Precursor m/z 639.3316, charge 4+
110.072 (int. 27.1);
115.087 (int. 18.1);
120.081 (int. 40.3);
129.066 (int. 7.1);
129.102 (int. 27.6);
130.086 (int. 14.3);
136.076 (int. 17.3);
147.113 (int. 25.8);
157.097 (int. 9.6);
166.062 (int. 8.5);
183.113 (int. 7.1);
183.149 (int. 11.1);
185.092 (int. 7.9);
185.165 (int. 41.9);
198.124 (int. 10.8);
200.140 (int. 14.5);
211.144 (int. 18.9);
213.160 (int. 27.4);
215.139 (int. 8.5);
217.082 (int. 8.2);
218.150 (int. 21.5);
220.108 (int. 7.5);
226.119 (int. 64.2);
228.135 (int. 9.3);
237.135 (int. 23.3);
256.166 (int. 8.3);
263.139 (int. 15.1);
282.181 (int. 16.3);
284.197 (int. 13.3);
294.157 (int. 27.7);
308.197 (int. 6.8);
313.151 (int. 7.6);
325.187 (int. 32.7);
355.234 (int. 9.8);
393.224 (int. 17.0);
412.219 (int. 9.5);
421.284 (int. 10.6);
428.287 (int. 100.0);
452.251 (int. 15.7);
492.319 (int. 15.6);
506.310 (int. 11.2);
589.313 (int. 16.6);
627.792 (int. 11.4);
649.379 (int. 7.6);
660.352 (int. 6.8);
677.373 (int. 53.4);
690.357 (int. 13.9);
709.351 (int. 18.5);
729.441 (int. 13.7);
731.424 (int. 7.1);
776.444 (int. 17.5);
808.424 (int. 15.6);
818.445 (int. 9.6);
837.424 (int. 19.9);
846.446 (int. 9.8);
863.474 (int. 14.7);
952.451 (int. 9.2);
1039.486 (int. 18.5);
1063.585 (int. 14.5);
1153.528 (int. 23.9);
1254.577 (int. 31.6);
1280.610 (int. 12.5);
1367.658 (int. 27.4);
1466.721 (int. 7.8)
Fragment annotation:
* 147.113 = y1
* 218.150 = y2
* 183.113 = y3++
* 452.251 = y4
* 589.313 = y5
* 690.357 = y6
* 837.424 = y7
* 952.451 = y8
* 1039.486 = y9
* 1153.528 = y10
* 1254.577 = y11
* 627.792 = y11++
* 1367.658 = y12
* 1466.721 = y13
* 237.135 = b2
* 294.157 = b3
* 393.224 = b4
* 506.310 = b5
* 677.373 = b7
* 776.444 = b8
* 863.474 = b9
* 129.102 = y1-H2O
* 130.086 = y1-NH3
* 200.140 = y2-H2O
* 660.352 = b7-NH3
* 846.446 = b9-NH3
* 649.379 = a7
* 157.097 = int GV
* 185.092 = int SP
* 185.165 = int VL-CO
* 198.124 = int PQ-CO
* 213.160 = int VL
* 215.139 = int IT
* 226.119 = int PQ
* 228.135 = int LN
* 313.151 = int SPQ
* 325.187 = int PQV
* 412.219 = int VSPQ
* 110.072 = immonium H
* 120.081 = immonium F
Proposed sequence: VHGVLNGVSPQVITNSDFTHSFAK 99%
PTMs: none
Calculated monoisotopic mass: 2553.2976 Da
Intensity explained: 67%
Bond coverage: 20 of 23
Source protein: SFRICE_009682 (SFRICE_009682, A0A2H1WEE5)
Protein's organism: Spodoptera frugiperda
Order not shown by the fragments: V1-H2, N6-G7, P10-Q11

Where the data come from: The study covers Spodoptera frugiperda and Trichoplusia ni. Experimental condition: strain: Sf21; material: cells; extract: tryptic peptides, high pH reversed-phase prefractionated; method: MaxQuant Andromeda peak list, HCD FTMS. Proteins were subjected to digestion with trypsin. The software merged each recognised isotope cluster into one peak at charge 1.